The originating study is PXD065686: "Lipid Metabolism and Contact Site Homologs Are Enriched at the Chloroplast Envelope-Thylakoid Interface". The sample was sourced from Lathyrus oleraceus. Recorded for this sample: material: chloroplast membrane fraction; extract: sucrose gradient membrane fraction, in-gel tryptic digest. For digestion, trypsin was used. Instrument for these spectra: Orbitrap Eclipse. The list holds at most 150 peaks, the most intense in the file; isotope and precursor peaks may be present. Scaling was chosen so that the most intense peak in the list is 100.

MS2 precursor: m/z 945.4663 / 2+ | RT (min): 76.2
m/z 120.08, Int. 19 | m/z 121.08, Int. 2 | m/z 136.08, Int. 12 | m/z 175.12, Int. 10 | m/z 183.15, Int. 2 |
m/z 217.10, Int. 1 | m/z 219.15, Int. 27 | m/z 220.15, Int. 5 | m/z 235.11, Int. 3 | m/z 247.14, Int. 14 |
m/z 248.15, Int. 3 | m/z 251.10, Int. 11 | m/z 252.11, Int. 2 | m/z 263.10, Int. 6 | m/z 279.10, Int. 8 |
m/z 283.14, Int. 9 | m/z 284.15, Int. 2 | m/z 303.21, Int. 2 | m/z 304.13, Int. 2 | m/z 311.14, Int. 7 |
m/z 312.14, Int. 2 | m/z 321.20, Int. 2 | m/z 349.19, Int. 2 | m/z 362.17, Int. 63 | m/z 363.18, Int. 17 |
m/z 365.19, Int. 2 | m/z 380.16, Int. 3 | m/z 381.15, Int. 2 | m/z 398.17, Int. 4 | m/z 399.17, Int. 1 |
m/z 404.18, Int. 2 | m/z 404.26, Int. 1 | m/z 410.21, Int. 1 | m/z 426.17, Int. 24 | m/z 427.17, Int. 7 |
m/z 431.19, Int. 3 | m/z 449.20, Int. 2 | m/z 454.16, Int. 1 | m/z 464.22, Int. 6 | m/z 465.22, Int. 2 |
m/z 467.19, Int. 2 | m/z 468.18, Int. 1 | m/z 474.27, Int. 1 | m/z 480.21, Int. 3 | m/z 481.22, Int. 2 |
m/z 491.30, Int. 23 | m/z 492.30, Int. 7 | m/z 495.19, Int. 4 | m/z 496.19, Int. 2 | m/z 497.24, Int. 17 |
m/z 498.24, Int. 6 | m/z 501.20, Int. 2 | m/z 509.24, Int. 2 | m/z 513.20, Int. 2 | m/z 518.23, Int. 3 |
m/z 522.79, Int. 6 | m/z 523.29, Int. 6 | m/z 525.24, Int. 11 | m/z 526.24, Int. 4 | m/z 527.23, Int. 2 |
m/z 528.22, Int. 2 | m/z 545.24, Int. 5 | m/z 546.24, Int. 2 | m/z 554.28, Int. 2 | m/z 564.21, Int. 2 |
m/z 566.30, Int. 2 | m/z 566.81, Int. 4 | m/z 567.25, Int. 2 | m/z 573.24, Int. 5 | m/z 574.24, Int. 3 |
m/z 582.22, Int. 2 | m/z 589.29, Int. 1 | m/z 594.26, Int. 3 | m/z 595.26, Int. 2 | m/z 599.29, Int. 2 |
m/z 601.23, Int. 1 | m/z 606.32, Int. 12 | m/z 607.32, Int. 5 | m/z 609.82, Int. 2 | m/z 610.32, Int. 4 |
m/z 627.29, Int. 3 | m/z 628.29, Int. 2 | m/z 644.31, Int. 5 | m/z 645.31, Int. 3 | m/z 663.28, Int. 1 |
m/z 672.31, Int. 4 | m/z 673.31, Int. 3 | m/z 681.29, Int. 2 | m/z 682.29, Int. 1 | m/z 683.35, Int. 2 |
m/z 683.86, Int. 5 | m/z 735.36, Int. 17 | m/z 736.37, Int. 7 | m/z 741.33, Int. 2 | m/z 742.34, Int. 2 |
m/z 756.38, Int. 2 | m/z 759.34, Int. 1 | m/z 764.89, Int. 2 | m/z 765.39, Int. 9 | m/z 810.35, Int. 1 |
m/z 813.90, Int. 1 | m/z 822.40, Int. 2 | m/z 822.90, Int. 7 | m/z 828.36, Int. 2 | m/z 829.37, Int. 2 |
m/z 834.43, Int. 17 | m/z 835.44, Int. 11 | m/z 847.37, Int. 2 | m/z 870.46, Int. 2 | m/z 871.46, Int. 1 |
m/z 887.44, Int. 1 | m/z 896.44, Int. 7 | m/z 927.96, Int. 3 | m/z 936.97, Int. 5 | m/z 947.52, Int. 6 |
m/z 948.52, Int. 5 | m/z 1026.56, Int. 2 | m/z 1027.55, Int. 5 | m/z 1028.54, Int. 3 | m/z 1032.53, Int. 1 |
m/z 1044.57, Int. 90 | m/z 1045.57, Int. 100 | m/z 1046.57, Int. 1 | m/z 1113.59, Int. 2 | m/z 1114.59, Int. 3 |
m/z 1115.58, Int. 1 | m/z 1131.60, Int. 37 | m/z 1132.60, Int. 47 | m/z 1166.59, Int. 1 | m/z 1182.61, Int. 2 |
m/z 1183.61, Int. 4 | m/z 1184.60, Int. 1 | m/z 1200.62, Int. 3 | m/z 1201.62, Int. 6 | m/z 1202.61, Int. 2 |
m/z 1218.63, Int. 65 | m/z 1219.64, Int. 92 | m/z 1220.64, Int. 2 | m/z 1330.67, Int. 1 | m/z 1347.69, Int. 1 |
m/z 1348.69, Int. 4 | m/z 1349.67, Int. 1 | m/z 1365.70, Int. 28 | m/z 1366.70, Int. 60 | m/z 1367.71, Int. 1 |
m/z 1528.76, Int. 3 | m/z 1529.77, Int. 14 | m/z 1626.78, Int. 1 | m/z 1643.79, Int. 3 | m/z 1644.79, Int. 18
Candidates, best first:
* VFDYFSSPIVEDSTKR	very strong, 99%
Mods: none; Chemical formula: C86H128N20O28; Monoisotopic mass: 1888.9207 Da; Mass error: -1.4 ppm; Cleavages seen: 14 of 15; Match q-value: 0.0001; Order taken from the database: V1-F2
Fragment assignments: 120.08 [F immonium]; 121.08 [F immonium 13C]; 136.08 [Y immonium]; 175.12 [y1+]; 217.10 [int(FS-H2O)]; 219.15 [a2+]; 220.15 [a2+ 13C]; 235.11 [int(FS)]; 247.14 [b2+]; 248.15 [b2+ 13C]; 251.10 [int(DY-CO)]; 252.11 [int(DY-CO) 13C]; 263.10 [int(FD)]; 279.10 [int(DY)]; 283.14 [int(YF-CO)]; 284.15 [int(YF-CO) 13C]; 303.21 [y2+]; 311.14 [int(YF)]; 312.14 [int(YF) 13C]; 362.17 [b3+]; 363.18 [b3+ 13C]; 380.16 [int(YFS-H2O)]; 398.17 [int(YFS)]; 399.17 [int(YFS) 13C]; 404.26 [y3+]; 426.17 [int(FDY)]; 427.17 [int(FDY) 13C]; 491.30 [y4+]; 492.30 [y4+ 13C]; 497.24 [a4+]; 498.24 [a4+ 13C]; 513.20 [int(DYFS)]; 522.79 [y9++]; 523.29 [y9++ 13C]; 525.24 [b4+]; 526.24 [b4+ 13C]; 554.28 [int(PIVED)]; 573.24 [int(FDYF)]; 574.24 [int(FDYF) 13C]; 589.29 [y5-NH3+]; 606.32 [y5+]; 607.32 [y5+ 13C]; 609.82 [y11++]; 644.31 [a5+]; 645.31 [a5+ 13C]; 672.31 [b5+]; 673.31 [b5+ 13C]; 683.35 [y12++]; 735.36 [y6+]; 736.37 [y6+ 13C]; 741.33 [b6-H2O+]; 759.34 [b6+]; 764.89 [y13++]; 822.40 [y14++]; 828.36 [b7-H2O+]; 829.37 [b7-H2O+ 13C]; 834.43 [y7+]; 835.44 [y7+ 13C]; 947.52 [y8+]; 948.52 [y8+ 13C]; 1026.56 [y9-H2O+]; 1027.55 [y9-NH3+]; 1044.57 [y9+]; 1045.57 [y9+ 13C]; 1046.57 [y9+ 13C2]; 1113.59 [y10-H2O+]; 1131.60 [y10+]; 1132.60 [y10+ 13C]; 1200.62 [y11-H2O+]; 1218.63 [y11+]; 1219.64 [y11+ 13C]; 1220.64 [y11+ 13C2]; 1347.69 [y12-H2O+]; 1365.70 [y12+]; 1528.76 [y13+]; 1626.78 [y14-NH3+]; 1643.79 [y14+]